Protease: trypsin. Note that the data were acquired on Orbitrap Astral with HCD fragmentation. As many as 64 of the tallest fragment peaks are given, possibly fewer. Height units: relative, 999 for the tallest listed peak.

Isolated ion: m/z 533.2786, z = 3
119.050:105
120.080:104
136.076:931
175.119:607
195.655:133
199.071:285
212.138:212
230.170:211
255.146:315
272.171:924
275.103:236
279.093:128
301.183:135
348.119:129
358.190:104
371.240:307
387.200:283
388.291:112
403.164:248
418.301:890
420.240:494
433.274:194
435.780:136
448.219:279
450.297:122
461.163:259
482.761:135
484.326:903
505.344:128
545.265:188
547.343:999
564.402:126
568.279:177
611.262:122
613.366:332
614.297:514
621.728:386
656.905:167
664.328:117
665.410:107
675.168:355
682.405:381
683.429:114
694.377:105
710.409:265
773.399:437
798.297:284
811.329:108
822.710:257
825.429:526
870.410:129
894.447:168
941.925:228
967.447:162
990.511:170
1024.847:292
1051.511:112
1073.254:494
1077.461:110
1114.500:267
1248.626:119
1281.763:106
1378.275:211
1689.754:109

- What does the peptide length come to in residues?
  The peptide is 10 residues long.

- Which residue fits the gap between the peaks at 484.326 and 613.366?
  The observed gap, 129.040, agrees with the residue mass of glutamate (E), 129.043.

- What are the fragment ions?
  y1 +R	175.12
y2 +P	272.17
y3 +V	371.24
y4 +L	484.33
y5 +E	613.37
y6 +C[Carbamidomethyl]	773.40
y6^2	387.20
b1 +[TMTpro]-I	418.30
b2 +E	547.34
b3 +Y	710.41
b4 +D	825.43
b6 +C[Carbamidomethyl]E	1114.50
y2-NH3	255.15
y7-H2O	870.41
b5-H2O	967.45
a3	682.41
C[Carbamidomethyl]EL internal	403.16
imm(Y)	136.08

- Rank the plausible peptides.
  [TMTpro]-IEYDC[Carbamidomethyl]ELVPR (99%)

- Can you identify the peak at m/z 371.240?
  The ion y3 gives the peak at m/z 371.240; it corresponds to the last 3 residues (VPR), charge 1+.

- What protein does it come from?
  Protein RCC2 (RCC2, Q9P258), residues 301 to 310.